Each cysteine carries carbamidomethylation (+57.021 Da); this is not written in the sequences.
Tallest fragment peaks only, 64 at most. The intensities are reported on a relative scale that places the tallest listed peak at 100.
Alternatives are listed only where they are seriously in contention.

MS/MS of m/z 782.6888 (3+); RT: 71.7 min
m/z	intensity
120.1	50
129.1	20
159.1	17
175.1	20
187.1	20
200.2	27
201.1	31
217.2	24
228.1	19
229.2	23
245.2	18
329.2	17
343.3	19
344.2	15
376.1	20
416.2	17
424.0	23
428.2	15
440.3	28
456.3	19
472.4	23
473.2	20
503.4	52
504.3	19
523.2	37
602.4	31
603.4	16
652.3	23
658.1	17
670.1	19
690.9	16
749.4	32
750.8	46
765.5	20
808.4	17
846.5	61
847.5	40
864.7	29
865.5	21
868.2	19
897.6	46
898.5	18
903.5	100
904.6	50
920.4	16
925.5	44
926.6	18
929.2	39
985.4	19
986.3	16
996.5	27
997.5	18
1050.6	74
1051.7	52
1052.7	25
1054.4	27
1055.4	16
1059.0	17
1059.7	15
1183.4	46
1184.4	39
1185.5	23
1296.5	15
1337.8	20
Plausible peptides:
#1 TPYCDACGEEIFGPFVSAIGR (confidence 0.99)
Elemental formula: C103H152N26O33S2 | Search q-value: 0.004 | Order not fixed by the main ion series: T1-C7, G8-E9, A18-G20
Peak labels: 120.1 = F immonium, 175.1 = y1, 416.2 = y4, 424.0 = y8++, 503.4 = y5, 504.3 = y5 iso1, 602.4 = y6, 603.4 = y6 iso1, 749.4 = y7, 750.8 = b13++, 846.5 = y8, 847.5 = y8 iso1, 868.2 = b7, 903.5 = y9, 904.6 = y9 iso1, 1050.6 = y10, 1051.7 = y10 iso1, 1054.4 = b9, 1055.4 = b9 iso1, 1183.4 = b10, 1184.4 = b10 iso1, 1296.5 = b11

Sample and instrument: Sample from Exaiptasia diaphana. Conditions of this sample: material: host tissue fraction (symbionts removed). Peptides were generated by digestion with trypsin. MS2 spectra: HCD, acquired on Orbitrap Fusion Lumos. Fragment tolerance: 0.5 m/z.